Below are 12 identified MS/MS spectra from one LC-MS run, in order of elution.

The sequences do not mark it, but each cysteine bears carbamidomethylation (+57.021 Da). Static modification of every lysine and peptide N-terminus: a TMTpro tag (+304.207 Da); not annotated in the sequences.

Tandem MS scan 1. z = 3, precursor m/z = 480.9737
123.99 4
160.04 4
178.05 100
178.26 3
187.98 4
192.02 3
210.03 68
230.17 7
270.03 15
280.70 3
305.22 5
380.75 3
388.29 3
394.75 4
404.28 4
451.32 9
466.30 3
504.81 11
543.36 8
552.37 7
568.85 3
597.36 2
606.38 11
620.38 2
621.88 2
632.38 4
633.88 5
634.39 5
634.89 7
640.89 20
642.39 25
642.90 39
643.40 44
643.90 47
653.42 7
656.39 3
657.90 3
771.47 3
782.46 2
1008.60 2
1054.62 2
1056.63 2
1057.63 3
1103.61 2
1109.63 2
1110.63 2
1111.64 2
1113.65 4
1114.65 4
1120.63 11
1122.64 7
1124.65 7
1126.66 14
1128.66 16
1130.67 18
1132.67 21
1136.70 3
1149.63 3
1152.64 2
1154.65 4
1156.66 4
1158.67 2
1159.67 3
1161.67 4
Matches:
- VRVETTK	90%
Identified fragments:
| m/z | ion |
|---|---|
| 451.32 | y1 +K |
| 552.37 | y2 +T |
| 653.42 | y3 +T |
| 782.46 | y4 +E |
| 404.28 | b1 +V |
| 280.70 | b2^2 +R |
| 394.75 | b4^2 +VE |
| 543.36 | b2-NH3 |
| 771.47 | b4-NH3 |
| 305.22 | tag ion |

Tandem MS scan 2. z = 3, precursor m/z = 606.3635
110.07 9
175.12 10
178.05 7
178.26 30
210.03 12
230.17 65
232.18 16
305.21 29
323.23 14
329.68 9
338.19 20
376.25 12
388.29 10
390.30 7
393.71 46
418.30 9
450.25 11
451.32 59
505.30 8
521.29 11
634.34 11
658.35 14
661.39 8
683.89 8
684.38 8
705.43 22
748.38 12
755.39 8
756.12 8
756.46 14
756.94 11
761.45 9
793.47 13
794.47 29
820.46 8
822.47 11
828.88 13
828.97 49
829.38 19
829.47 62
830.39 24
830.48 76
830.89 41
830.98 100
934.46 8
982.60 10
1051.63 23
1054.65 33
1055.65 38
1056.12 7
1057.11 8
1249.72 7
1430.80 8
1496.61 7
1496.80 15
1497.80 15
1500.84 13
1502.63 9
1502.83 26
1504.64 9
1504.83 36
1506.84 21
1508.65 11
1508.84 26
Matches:
- AEENWKK	90%
Identified fragments:
| m/z | ion |
|---|---|
| 451.32 | y1 +K |
| 376.25 | b1 +A |
| 505.30 | b2 +E |
| 634.34 | b3 +E |
| 748.38 | b4 +N |
| 934.46 | b5 +W |
| 683.89 | b6^2 +K |
| 305.21 | tag ion |

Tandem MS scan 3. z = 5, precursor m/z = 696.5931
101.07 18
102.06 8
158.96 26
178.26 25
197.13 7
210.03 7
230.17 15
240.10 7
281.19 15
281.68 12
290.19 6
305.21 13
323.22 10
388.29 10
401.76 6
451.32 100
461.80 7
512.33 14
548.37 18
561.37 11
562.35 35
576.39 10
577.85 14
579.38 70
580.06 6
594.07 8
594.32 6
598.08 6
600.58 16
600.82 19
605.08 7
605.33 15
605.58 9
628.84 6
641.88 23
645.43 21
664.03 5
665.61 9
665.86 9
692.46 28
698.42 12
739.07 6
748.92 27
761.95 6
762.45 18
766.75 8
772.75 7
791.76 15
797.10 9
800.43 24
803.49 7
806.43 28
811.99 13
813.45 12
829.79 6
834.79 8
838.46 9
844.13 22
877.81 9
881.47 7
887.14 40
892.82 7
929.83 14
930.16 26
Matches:
- GKQTMQVDEHARPQTTLEQLQK	99%
Identified fragments:
| m/z | ion |
|---|---|
| 451.32 | y1 +K |
| 579.38 | y2 +Q |
| 290.19 | y2^2 |
| 692.46 | y3 +L |
| 461.80 | b3^2 +GKQ |
| 512.33 | b4^2 +T |
| 577.85 | b5^2 +M |
| 641.88 | b6^2 +Q |
| 748.92 | b8^2 +VD |
| 813.45 | b9^2 +E |
| 664.03 | b12^3 +HAR |
| 739.07 | b14^3 +PQ |
| 772.75 | b15^3 +T |
| 806.43 | b16^3 +T |
| 844.13 | b17^3 +L |
| 887.14 | b18^3 +E |
| 929.83 | b19^3 +Q |
| 561.37 | y2-H2O |
| 562.35 | y2-NH3 |
| 281.68 | y2-NH3^2 |
| 803.49 | y4-NH3 |
| 101.07 | imm(Q) |
| 102.06 | imm(E) |
| 305.21 | tag ion |
| 930.16 | b19^3 isotope |

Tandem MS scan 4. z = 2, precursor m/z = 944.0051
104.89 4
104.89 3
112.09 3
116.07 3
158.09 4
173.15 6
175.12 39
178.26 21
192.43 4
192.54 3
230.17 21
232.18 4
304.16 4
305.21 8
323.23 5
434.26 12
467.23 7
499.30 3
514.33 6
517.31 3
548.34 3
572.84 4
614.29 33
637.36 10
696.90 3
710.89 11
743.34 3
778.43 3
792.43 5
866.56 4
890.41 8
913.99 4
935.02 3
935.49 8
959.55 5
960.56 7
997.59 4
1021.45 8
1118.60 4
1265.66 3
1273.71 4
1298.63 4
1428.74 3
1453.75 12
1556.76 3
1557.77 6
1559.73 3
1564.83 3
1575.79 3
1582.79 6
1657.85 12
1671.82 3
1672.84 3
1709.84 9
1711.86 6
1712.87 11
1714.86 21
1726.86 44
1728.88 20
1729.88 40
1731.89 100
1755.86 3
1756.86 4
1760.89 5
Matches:
- EKMFEFYER	99%
Identified fragments:
| m/z | ion |
|---|---|
| 175.12 | y1 +R |
| 304.16 | y2 +E |
| 467.23 | y3 +Y |
| 614.29 | y4 +F |
| 743.34 | y5 +E |
| 890.41 | y6 +F |
| 1021.45 | y7 +M |
| 1453.75 | y8 +K |
| 434.26 | b1 +E |
| 866.56 | b2 +K |
| 997.59 | b3 +M |
| 572.84 | b4^2 +F |
| 1273.71 | b5 +E |
| 637.36 | b5^2 |
| 710.89 | b6^2 +F |
| 792.43 | b7^2 +Y |
| 1712.87 | b8 +E |
| 158.09 | y1-NH3 |
| 935.49 | p-NH3^2 |
| 112.09 | imm(R-NH3) |
| 305.21 | tag ion |

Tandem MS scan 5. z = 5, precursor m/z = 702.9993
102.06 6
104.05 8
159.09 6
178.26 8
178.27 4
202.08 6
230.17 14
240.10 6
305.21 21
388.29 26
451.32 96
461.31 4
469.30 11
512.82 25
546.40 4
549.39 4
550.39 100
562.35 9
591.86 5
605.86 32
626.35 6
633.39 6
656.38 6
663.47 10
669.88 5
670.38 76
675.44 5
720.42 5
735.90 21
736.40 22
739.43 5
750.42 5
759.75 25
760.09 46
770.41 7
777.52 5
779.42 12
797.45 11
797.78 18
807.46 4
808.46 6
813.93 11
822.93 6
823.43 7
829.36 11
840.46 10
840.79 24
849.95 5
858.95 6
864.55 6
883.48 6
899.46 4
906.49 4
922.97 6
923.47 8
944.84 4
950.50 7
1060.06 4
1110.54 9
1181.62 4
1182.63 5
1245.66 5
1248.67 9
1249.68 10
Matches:
- AKESWEMSSAEKLEQSNIVK	99%
Identified fragments:
| m/z | ion |
|---|---|
| 451.32 | y1 +K |
| 550.39 | y2 +V |
| 663.47 | y3 +I |
| 777.52 | y4 +N |
| 864.55 | y5 +S |
| 469.30 | b3^2 +AKE |
| 512.82 | b4^2 +S |
| 605.86 | b5^2 +W |
| 670.38 | b6^2 +E |
| 735.90 | b7^2 +M |
| 779.42 | b8^2 +S |
| 822.93 | b9^2 +S |
| 922.97 | b11^2 +AE |
| 759.75 | b12^3 +K |
| 797.45 | b13^3 +L |
| 840.46 | b14^3 +E |
| 770.41 | b8-H2O^2 |
| 813.93 | b9-H2O^2 |
| 202.08 | int SN |
| 546.40 | int KL |
| 562.35 | int KE |
| 633.39 | int AEK |
| 720.42 | int SAEK |
| 102.06 | imm(E) |
| 104.05 | imm(M) |
| 159.09 | imm(W) |
| 305.21 | tag ion |
| 736.40 | b7^2 isotope |
| 760.09 | b12^3 isotope |
| 797.78 | b13^3 isotope |
| 823.43 | b9^2 isotope |
| 840.79 | b14^3 isotope |
| 923.47 | b11^2 isotope |

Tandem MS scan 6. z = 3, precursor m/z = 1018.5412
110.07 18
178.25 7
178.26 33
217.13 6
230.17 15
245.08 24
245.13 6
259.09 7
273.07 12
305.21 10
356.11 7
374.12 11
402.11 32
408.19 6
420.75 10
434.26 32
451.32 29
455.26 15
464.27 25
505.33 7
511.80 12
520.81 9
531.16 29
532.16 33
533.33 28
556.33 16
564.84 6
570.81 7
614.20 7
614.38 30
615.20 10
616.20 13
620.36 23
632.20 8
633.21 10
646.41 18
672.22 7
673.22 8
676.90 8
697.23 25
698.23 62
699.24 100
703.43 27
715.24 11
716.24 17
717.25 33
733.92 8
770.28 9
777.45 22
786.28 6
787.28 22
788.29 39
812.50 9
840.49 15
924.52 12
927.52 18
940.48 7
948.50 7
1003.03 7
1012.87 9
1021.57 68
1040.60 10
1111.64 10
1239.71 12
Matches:
- EVLGHSIAQLNAENDHPFYYK	99%
Identified fragments:
| m/z | ion |
|---|---|
| 451.32 | y1 +K |
| 614.38 | y2 +Y |
| 777.45 | y3 +Y |
| 924.52 | y4 +F |
| 1021.57 | y5 +P |
| 434.26 | b1 +E |
| 533.33 | b2 +V |
| 646.41 | b3 +L |
| 703.43 | b4 +G |
| 840.49 | b5 +H |
| 420.75 | b5^2 |
| 927.52 | b6 +S |
| 464.27 | b6^2 |
| 1040.60 | b7 +I |
| 520.81 | b7^2 |
| 1111.64 | b8 +A |
| 556.33 | b8^2 |
| 1239.71 | b9 +Q |
| 620.36 | b9^2 |
| 676.90 | b10^2 +L |
| 733.92 | b11^2 +N |
| 948.50 | b15^2 |
| 455.26 | b6-H2O^2 |
| 511.80 | b7-H2O^2 |
| 505.33 | a2 |
| 812.50 | a5 |
| 1012.87 | p-NH3^3 |
| 217.13 | int PF-CO |
| 245.13 | int PF |
| 408.19 | int PFY |
| 110.07 | imm(H) |
| 305.21 | tag ion |

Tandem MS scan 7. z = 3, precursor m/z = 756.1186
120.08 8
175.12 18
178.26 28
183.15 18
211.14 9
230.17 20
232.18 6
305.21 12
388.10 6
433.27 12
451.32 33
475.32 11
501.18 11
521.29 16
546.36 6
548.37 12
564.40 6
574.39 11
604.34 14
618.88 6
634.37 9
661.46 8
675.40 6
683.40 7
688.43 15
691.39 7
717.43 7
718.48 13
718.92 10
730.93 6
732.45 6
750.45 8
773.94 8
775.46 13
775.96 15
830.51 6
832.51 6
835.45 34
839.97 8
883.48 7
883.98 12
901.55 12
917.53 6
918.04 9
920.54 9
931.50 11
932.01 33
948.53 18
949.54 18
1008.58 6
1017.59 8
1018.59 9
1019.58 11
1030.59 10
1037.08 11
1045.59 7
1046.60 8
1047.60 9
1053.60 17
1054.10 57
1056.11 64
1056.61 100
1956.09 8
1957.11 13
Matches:
- QLEEKEALISQLTR	99%
Identified fragments:
| m/z | ion |
|---|---|
| 175.12 | y1 +R |
| 604.34 | y5 |
| 717.43 | y6 +I |
| 830.51 | y7 +L |
| 901.55 | y8 +A |
| 1030.59 | y9 +E |
| 917.53 | y13^2 |
| 433.27 | b1 +Q |
| 546.36 | b2 +L |
| 675.40 | b3 +E |
| 618.88 | b5^2 +EK |
| 683.40 | b6^2 +E |
| 718.92 | b7^2 +A |
| 775.46 | b8^2 +L |
| 750.45 | p-NH3^3 |
| 305.21 | tag ion |
| 775.96 | b8^2 isotope |
| 918.04 | y13^2 isotope |

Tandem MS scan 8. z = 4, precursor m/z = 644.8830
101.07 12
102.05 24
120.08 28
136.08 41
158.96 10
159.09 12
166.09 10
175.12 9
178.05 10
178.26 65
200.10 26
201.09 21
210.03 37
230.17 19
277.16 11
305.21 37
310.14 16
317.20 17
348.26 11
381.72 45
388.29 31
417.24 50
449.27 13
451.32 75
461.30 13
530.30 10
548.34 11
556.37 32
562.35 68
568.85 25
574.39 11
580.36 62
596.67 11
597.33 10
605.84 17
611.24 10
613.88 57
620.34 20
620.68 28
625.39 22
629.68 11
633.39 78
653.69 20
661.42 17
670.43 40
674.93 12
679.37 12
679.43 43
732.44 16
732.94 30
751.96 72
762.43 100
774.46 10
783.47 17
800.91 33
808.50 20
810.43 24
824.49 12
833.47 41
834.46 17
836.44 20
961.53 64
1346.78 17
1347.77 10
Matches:
- GSLAEAQIYLDKVEK	99%
Identified fragments:
| m/z | ion |
|---|---|
| 451.32 | y1 +K |
| 580.36 | y2 +E |
| 679.43 | y3 +V |
| 556.37 | y4^2 +K |
| 613.88 | y5^2 +D |
| 670.43 | y6^2 +L |
| 751.96 | y7^2 +Y |
| 808.50 | y8^2 +I |
| 449.27 | b2 +GS |
| 562.35 | b3 +L |
| 633.39 | b4 +A |
| 762.43 | b5 +E |
| 833.47 | b6 +A |
| 961.53 | b7 +Q |
| 661.42 | y3-H2O |
| 200.10 | int AQ |
| 201.09 | int AE |
| 277.16 | int IY |
| 548.34 | int DK |
| 824.49 | int YLDK |
| 101.07 | imm(Q) |
| 102.05 | imm(E) |
| 136.08 | imm(Y) |
| 305.21 | tag ion |

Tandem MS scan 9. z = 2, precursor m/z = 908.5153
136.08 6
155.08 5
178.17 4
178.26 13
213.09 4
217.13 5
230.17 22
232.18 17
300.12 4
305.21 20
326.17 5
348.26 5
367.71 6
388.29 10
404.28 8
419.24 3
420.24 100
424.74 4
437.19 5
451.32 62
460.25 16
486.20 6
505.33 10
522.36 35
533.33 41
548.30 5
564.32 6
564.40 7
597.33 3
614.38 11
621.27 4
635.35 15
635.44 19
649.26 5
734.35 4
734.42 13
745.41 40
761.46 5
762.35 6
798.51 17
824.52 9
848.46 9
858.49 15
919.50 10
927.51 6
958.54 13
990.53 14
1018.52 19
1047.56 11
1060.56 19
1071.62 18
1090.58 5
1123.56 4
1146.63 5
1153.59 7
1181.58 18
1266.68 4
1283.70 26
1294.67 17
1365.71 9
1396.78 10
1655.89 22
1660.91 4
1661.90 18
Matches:
- DLPDLCYLAK	99%
Identified fragments:
| m/z | ion |
|---|---|
| 451.32 | y1 +K |
| 522.36 | y2 +A |
| 635.44 | y3 +L |
| 798.51 | y4 +Y |
| 958.54 | y5 +C |
| 1071.62 | y6 +L |
| 1283.70 | y8 +PD |
| 1396.78 | y9 +L |
| 420.24 | b1 +D |
| 533.33 | b2 +L |
| 745.41 | b4 +PD |
| 858.49 | b5 +L |
| 1018.52 | b6 +C |
| 1181.58 | b7 +Y |
| 1294.67 | b8 +L |
| 1365.71 | b9 +A |
| 1266.68 | y8-NH3 |
| 505.33 | a2 |
| 1153.59 | a7 |
| 213.09 | int PD |
| 326.17 | int LPD |
| 437.19 | int LCY |
| 486.20 | int PDLC |
| 649.26 | int PDLCY |
| 762.35 | int PDLCYL |
| 136.08 | imm(Y) |
| 305.21 | tag ion |
Another precursor seems to contribute: VCAVNAAGVGPFSEPSDFYK/3 at m/z 908.47, with b2 564.32, y2 614.38, b3 635.35, b4 734.42, y3 761.46, b5 848.46, b6 919.50, b7 990.53, b8 1047.56, y6 1060.56, b9 1146.63

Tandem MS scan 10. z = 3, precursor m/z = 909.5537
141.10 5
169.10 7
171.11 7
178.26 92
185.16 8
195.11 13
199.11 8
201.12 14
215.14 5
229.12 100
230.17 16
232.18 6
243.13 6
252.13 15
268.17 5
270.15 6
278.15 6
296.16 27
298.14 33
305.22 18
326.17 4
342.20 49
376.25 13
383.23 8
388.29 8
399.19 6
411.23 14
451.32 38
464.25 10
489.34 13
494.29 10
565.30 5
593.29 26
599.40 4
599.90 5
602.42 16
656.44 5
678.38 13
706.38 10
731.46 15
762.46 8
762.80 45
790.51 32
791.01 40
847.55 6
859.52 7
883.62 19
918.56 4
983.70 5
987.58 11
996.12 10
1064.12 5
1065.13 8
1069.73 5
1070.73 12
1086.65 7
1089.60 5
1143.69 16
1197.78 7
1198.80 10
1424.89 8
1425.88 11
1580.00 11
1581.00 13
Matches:
- AILEQQVLAEELTTKK	99%
Identified fragments:
| m/z | ion |
|---|---|
| 451.32 | y1 +K |
| 883.62 | y2 +K |
| 1198.80 | y5 +LTT |
| 376.25 | b1 +A |
| 489.34 | b2 +I |
| 602.42 | b3 +L |
| 731.46 | b4 +E |
| 859.52 | b5 +Q |
| 987.58 | b6 +Q |
| 1086.65 | b7 +V |
| 305.22 | tag ion |

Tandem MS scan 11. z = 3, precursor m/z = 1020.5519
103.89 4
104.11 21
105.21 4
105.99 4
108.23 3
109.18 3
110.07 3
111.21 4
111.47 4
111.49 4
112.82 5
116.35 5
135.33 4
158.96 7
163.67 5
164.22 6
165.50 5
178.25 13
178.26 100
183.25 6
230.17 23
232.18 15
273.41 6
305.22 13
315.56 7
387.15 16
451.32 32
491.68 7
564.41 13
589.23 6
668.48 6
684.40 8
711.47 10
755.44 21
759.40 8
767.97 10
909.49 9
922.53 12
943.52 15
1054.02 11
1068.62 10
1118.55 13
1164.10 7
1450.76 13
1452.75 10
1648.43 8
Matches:
- FCEASAKDNFNVDEIFLK	90%
Identified fragments:
| m/z | ion |
|---|---|
| 451.32 | y1 +K |
| 564.41 | y2 +L |
| 711.47 | y3 +F |
| 1068.62 | y6 +DEI |
| 759.40 | b8^2 |
| 1054.02 | b13^2 |
| 1118.55 | b14^2 +E |
| 305.22 | tag ion |

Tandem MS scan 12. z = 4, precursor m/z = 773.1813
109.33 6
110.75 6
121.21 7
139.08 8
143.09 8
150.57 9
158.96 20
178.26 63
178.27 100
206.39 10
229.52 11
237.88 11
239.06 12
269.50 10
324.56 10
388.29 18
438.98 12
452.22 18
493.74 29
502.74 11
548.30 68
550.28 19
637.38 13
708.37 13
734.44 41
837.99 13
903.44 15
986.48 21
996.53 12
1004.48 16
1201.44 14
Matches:
- GADPEETILNAFKVFDPEGK	90%
Identified fragments:
| m/z | ion |
|---|---|
| 637.38 | y3 +EGK |
| 734.44 | y4 +P |
| 996.53 | y6 +FD |
| 837.99 | y9^2 +FKV |
| 548.30 | b3 +GAD |
| 903.44 | b6 +PEE |
| 1004.48 | b7 +T |
| 986.48 | b7-H2O |

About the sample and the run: Biological source: Mus musculus. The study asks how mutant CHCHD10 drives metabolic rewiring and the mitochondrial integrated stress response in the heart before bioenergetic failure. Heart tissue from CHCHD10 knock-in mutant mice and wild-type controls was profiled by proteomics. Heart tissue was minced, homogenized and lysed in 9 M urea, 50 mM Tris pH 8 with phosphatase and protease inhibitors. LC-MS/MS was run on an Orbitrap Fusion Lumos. Recorded for this sample: material: heart. Protein digestion was performed with trypsin. Fragmentation: HCD; instrument: Orbitrap Fusion Lumos.